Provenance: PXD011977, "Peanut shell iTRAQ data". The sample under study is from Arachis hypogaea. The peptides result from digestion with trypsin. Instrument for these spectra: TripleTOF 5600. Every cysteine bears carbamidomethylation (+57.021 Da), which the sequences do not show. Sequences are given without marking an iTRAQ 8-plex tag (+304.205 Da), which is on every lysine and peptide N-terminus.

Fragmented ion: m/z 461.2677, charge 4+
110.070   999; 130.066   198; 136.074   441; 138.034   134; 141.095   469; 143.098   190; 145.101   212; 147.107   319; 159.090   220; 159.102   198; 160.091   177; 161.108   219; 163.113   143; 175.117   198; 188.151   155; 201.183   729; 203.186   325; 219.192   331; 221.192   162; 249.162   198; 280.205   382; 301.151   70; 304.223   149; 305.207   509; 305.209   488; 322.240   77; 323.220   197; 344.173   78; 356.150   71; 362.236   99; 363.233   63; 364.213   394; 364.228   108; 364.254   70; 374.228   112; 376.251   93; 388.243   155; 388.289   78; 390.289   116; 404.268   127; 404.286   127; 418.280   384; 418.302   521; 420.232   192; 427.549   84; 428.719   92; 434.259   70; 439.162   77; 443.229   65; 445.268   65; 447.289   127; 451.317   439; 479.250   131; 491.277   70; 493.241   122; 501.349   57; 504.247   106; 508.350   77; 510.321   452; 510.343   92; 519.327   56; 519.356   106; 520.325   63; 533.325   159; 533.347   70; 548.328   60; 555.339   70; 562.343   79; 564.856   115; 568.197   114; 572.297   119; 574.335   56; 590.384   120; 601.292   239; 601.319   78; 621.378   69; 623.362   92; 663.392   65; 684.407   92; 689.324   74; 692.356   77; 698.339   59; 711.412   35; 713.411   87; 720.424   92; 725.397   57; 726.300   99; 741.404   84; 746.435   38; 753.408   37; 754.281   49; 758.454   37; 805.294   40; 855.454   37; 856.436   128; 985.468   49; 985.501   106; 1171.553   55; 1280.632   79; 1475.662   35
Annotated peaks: Y immonium at 136.074, y1 at 175.117, y5++ at 301.151, b1 at 404.286, y4 at 504.247, b2 at 533.325, b4++ at 564.856, y5 at 601.292, b5++ at 621.378
Candidates, best first:
1) VEYKLPEEAR (fairly confident, 90%)
Modifications: only the fixed ones
Chemical formula: C69[13C]14H136N20[15N]2O24
Calculated mass: 1841.0508 Da
Precursor mass error: -4.9 ppm
Bond coverage: 6 of 9
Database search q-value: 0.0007
Stretches of unproven order: Y3-K4, E7-A9